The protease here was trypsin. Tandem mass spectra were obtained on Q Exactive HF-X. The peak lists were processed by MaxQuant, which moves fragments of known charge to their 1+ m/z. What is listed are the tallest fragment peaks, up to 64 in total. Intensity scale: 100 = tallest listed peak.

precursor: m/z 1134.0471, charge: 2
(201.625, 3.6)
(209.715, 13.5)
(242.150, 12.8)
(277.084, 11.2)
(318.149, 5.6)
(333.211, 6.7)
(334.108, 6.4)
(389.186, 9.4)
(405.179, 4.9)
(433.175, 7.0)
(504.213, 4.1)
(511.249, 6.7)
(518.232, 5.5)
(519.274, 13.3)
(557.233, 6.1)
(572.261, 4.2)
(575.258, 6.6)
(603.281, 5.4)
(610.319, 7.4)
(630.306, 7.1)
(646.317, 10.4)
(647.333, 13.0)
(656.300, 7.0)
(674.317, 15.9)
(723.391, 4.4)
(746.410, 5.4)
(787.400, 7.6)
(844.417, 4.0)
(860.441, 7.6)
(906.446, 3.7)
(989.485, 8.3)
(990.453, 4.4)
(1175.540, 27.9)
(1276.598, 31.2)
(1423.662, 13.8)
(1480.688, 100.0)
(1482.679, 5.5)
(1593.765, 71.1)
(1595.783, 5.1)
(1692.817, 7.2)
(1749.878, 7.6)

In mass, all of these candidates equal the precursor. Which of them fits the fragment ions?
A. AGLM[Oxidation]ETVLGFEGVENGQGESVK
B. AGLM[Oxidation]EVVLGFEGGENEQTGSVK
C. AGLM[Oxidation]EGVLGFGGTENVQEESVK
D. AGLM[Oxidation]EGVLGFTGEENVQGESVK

D fits best. Number of matched b and y ions: 7 for A, 5 for B, 14 for C and 20 for D.

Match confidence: 99%
Marked peaks: {"1480.69": "y14", "1593.77": "y15", "1276.60": "y12", "1175.54": "y11", "674.32": "b7", "1423.66": "y13", "519.27": "y5", "647.33": "y6", "242.15": "b3", "277.08": "internal M[Oxidation]E", "646.32": "a7", "389.19": "b4", "989.49": "y9", "1749.88": "y17", "860.44": "y8", "787.40": "b8", "610.32": "b7-CH4SO", "1692.82": "y16", "630.31": "y6-NH3", "433.18": "internal M[Oxidation]EGV", "656.30": "b7-H2O", "511.25": "b6-CH4SO", "333.21": "y3", "575.26": "b6", "557.23": "b6-H2O", "318.15": "internal GLM[Oxidation]", "518.23": "b5", "746.41": "y7", "844.42": "b9"}